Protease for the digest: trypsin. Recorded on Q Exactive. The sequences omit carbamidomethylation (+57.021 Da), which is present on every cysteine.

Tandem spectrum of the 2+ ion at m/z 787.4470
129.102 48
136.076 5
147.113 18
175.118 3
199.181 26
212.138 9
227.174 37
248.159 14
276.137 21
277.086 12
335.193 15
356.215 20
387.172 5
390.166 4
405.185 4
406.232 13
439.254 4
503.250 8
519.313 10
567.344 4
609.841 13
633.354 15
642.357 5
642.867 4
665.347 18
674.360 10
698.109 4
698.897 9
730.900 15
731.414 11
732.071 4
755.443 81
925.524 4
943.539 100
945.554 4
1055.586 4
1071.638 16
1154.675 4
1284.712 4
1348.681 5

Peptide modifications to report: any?
Yes, the peptide has oxidation on M4.

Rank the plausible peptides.
ILEM(ox)KPDVILASTK, confident

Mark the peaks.
129.102	y1-H2O
147.113	y1
199.181	a2
227.174	b2
248.159	y2
276.137	M(ox)K internal
277.086	EM(ox) internal
335.193	y3
356.215	b3
390.166	LEM(ox) internal
406.232	y4
439.254	b4-CH4SO
503.250	b4
519.313	y5
567.344	b5-CH4SO
609.841	y11^2+
642.357	y12-CH4SO^2+
665.347	y12-H2O^2+
674.360	y12^2+
730.900	y13^2+
755.443	precursor-CH4SO^2+
925.524	y9-H2O
943.539	y9
1055.586	b9
1071.638	y10
1154.675	y11-CH4SO

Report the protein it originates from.
Iron-uptake system-binding protein (feuA, P40409), residues 111 to 124.

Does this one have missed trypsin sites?
There are none.